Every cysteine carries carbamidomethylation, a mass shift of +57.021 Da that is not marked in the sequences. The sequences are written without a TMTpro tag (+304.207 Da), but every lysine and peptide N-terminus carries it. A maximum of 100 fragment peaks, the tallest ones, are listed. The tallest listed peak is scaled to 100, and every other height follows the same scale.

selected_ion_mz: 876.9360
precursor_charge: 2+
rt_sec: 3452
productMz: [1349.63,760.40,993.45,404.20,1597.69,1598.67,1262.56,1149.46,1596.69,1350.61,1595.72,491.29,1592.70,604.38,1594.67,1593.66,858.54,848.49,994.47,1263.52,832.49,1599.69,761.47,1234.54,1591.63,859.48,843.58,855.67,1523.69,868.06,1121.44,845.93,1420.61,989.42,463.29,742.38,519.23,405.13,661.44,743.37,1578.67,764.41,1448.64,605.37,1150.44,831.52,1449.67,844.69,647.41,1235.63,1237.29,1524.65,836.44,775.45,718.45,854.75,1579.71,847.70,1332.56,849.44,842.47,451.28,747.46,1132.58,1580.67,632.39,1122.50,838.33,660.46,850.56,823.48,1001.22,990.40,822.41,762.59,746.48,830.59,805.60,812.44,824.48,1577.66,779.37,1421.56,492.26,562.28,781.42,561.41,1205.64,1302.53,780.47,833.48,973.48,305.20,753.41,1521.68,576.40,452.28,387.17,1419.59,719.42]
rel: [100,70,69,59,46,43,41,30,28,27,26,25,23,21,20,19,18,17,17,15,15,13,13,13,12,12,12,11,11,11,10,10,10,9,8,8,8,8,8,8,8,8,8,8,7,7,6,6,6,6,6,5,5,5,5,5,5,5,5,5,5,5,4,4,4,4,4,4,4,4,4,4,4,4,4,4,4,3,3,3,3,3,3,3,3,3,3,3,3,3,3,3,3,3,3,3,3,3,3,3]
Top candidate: WLCNDQIDAGTR
Estimated probability: 99%
PTMs: only the fixed ones | Calculated monoisotopic mass: 1751.8586 Da | Explained intensity: 55% | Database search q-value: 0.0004 | Taxon: Homo sapiens | Stretches of unproven order: N4-D5, G10-T11
Assigned peaks:
* 387.17 = y4-NH3
* 404.20 = y4
* 405.13 = y4 iso1
* 463.29 = a1
* 491.29 = b1
* 492.26 = b1 iso1
* 519.23 = y5
* 576.40 = a2
* 604.38 = b2
* 605.37 = b2 iso1
* 632.39 = y6
* 742.38 = y7-H2O
* 746.48 = b3-H2O
* 760.40 = y7
* 761.47 = y7 iso1
* 764.41 = b3
* 868.06 = precursor-H2O^2+
* 989.42 = y9
* 990.40 = y9 iso1
* 993.45 = b5
* 994.47 = b5 iso1
* 1121.44 = b6
* 1122.50 = b6 iso1
* 1149.46 = y10
* 1150.44 = y10 iso1
* 1234.54 = b7
* 1235.63 = b7 iso1
* 1262.56 = y11
* 1263.52 = y11 iso1
* 1332.56 = b8-NH3
* 1349.63 = b8
* 1350.61 = b8 iso1
* 1420.61 = b9
* 1421.56 = b9 iso1
* 1578.67 = b11
* 1579.71 = b11 iso1

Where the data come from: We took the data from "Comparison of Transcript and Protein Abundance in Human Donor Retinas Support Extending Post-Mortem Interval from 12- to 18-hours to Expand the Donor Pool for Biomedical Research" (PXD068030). Species of origin: Homo sapiens. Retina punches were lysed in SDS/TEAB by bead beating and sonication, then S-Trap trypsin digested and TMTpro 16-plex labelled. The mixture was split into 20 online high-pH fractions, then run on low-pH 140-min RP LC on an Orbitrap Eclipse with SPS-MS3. Sample details: material: retina (macular punch inferior to fovea); mixed in multiplex: post-mortem interval 12 h and 18 h, 7 donors; fraction: high pH fraction 23% acetonitrile. The digestion used trypsin. Instrument: Orbitrap Eclipse (fragmentation by CID). The fragment scans are low resolution (about ±0.5 m/z).